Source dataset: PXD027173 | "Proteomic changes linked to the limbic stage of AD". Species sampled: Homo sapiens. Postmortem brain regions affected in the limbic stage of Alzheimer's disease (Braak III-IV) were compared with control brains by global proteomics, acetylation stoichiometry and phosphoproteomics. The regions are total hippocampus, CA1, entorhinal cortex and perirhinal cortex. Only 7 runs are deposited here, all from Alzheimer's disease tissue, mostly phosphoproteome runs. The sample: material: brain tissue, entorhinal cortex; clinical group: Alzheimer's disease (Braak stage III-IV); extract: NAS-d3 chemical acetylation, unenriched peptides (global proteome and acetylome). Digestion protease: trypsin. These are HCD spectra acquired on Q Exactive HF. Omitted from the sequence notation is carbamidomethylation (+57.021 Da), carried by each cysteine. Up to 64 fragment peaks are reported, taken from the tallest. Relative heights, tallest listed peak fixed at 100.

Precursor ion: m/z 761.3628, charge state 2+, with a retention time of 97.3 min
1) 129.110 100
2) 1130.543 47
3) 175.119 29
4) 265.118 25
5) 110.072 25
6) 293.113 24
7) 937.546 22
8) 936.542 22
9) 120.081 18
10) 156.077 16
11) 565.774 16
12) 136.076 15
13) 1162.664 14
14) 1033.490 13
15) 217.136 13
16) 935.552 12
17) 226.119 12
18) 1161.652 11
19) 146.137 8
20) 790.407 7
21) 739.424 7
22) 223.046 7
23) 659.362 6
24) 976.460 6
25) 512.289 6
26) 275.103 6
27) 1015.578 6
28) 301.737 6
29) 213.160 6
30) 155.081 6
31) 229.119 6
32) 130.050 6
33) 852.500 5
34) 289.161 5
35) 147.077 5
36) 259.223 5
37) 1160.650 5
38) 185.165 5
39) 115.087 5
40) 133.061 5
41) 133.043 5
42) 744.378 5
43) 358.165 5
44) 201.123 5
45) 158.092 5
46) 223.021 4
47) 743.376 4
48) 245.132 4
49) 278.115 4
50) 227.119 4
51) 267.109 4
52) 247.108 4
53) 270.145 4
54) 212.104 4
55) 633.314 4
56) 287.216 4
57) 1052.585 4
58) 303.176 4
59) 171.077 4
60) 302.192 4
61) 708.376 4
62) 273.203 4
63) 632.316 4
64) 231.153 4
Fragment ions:
y1 175.119
y4 512.289
y5 659.362
y6 790.407
y8 976.460
y9 1033.490
y10 1130.543
y10(2+) 565.774
b2 293.113
y1-NH3 158.092
b2-H2O 275.103
a2 265.118
internal-PGG 212.104
imm(H) 110.072
imm(F) 120.081
imm(Y) 136.076
Matches:
* EYVPGGEMFSHLR [99%]
PTMs: none
Molecular formula: C68H100N18O20S
Theoretical neutral mass: 1520.7082 Da
Mass error: +1.9 ppm
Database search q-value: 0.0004
Neutral mass: 1520.711 Da
Residues the ladder does not order: E1-Y2, G6-E7, S10-L12